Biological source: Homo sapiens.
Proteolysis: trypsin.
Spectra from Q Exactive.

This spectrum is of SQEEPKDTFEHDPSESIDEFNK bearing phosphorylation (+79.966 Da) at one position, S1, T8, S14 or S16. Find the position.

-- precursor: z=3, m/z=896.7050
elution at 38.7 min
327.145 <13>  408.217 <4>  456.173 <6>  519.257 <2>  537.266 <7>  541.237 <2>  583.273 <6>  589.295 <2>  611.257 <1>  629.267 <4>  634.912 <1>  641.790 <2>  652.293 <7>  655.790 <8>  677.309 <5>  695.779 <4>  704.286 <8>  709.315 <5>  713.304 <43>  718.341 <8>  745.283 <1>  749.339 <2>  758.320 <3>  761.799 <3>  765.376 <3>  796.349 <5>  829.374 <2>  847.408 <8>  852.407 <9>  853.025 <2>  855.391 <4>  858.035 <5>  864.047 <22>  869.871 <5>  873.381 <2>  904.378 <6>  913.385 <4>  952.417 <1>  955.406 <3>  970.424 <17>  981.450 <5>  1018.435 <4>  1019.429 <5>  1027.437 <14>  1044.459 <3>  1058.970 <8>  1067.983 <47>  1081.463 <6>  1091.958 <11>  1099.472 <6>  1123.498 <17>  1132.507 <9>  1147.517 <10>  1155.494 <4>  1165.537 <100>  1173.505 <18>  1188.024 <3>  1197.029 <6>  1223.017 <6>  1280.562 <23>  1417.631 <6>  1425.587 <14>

The peptide is S[+79.9663]QEEPKDTFEHDPSESIDEFNK, with the modification on S1. On the basis of y18(2+) at 1067.983, y19(2+) at 1132.507 and y20(2+) at 1197.029, the site that fits is S1, not T8. The site that agrees with y18(2+) at 1067.983, y10 at 1165.537 and y11 at 1280.562 is S1 and not S14. Compatible with y18(2+) at 1067.983, y10 at 1165.537 and y11 at 1280.562: S1. Not compatible: S16.

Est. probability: 98%
Fragment assignments:
- y4, 537.266
- y5, 652.293
- y6, 765.376
- y7, 852.407
- y8, 981.450
- y10, 1165.537
- y10(2+), 583.273
- y11, 1280.562
- y12, 1417.631
- y12(2+), 709.315
- y16(2+), 955.406
- y18(2+), 1067.983
- y19(2+), 1132.507
- y20(2+), 1197.029
- y4-18, 519.257
- y10-18, 1147.517
- y18-18(2+), 1058.970
- y19-18(2+), 1123.498
- y20-18(2+), 1188.024
- b4-98, 456.173
- b7-98, 796.349
- b9-98, 1044.459
- b10-98, 1173.505
- b11-98(2+), 655.790
- b12-98, 1425.587
- b12-98(2+), 713.304
- b15-98(2+), 869.871
- b16-98(2+), 913.385
- b18-98(2+), 1027.437
- b19-98(2+), 1091.958
- precursor-98(3+), 864.047
- internal PKDTF, 589.295
- internal PKDTFE, 718.341